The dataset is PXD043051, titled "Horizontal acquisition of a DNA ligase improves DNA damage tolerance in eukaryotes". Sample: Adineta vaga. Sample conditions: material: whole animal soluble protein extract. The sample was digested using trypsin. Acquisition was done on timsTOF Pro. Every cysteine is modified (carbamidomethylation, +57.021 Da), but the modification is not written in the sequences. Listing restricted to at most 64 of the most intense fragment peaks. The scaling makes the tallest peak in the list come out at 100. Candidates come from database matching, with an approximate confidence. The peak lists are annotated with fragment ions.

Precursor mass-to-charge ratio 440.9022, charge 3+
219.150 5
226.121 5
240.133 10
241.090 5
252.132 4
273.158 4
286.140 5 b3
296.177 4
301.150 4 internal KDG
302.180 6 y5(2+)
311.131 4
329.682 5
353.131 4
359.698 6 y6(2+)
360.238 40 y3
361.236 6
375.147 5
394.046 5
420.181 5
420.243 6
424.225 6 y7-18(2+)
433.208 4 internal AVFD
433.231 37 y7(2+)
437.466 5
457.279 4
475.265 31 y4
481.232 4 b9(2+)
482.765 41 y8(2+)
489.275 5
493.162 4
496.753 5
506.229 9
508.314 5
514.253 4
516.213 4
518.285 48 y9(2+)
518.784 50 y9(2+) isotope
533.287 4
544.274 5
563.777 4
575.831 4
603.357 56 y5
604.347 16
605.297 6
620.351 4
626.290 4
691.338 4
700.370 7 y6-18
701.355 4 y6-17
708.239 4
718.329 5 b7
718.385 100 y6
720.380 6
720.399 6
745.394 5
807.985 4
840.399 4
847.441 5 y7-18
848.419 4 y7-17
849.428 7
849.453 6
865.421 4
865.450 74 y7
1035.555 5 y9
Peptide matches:
  DGIAVFDKDGKR	0.99
Molecular formula: C57H93N17O19
Monoisotopic mass: 1319.6834 Da
Mass error: +1.1 ppm
Intensity explained: 71%
Cleavages seen: 7 of 11
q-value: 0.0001
Observed mass: 1319.685 Da
Residues whose order the peaks leave open: D1-I3, G10-R12